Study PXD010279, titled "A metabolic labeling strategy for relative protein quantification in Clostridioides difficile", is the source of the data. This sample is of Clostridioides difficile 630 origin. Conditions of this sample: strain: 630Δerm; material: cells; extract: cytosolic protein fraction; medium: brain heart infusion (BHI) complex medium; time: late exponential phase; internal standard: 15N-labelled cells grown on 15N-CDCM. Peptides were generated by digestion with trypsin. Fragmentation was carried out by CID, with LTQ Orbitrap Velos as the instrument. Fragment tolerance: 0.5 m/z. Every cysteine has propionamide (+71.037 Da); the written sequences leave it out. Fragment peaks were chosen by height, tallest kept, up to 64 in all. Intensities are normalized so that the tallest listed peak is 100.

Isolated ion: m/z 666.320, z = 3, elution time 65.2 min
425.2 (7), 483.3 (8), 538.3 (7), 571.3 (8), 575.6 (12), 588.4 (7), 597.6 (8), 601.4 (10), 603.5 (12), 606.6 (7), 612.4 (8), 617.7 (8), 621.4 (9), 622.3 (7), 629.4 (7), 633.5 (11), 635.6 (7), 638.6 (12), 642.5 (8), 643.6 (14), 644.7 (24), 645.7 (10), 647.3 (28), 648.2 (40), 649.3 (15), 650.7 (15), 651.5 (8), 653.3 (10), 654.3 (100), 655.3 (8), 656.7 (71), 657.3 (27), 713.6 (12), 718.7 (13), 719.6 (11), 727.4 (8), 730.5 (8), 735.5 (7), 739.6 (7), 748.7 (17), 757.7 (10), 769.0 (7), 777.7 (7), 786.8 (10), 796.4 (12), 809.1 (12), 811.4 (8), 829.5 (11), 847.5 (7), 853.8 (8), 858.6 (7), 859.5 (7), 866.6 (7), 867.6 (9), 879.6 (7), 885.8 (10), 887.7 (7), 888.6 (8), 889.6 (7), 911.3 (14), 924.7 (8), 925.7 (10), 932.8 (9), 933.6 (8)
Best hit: EKLVESVAETDEELMM(+15.99)K
Assignment confidence: 0.50
Competing matches: EKLVESVAETDEELM(+15.99)MK (confidence 0.45)
Localization is not certain.
Peak labels (top candidate):
425.2 7 y3
483.3 8 ?
538.3 7 y4
571.3 8 ?
575.6 12 ?
588.4 7 ?
597.6 8 ?
601.4 10 b11(2+)
603.5 12 ?
606.6 7 ?
612.4 8 ?
617.7 8 ?
621.4 9 ?
622.3 7 ?
629.4 7 ?
633.5 11 ?
635.6 7 ?
638.6 12 ?
642.5 8 ?
643.6 14 ?
644.7 24 ?
645.7 10 ?
647.3 28 ?
648.2 40 ?
649.3 15 ?
650.7 15 ?
651.5 8 ?
653.3 10 ?
654.3 100 ?
655.3 8 ?
656.7 71 y11(2+)
657.3 27 ?
713.6 12 ?
718.7 13 ?
719.6 11 ?
727.4 8 ?
730.5 8 b13(2+)
735.5 7 ?
739.6 7 ?
748.7 17 ?
757.7 10 ?
769.0 7 ?
777.7 7 ?
786.8 10 b14(2+)
796.4 12 y6
809.1 12 ?
811.4 8 ?
829.5 11 ?
847.5 7 ?
853.8 8 ?
858.6 7 ?
859.5 7 ?
866.6 7 ?
867.6 9 ?
879.6 7 ?
885.8 10 ?
887.7 7 ?
888.6 8 ?
889.6 7 ?
911.3 14 y7
924.7 8 ?
925.7 10 ?
932.8 9 ?
933.6 8 ?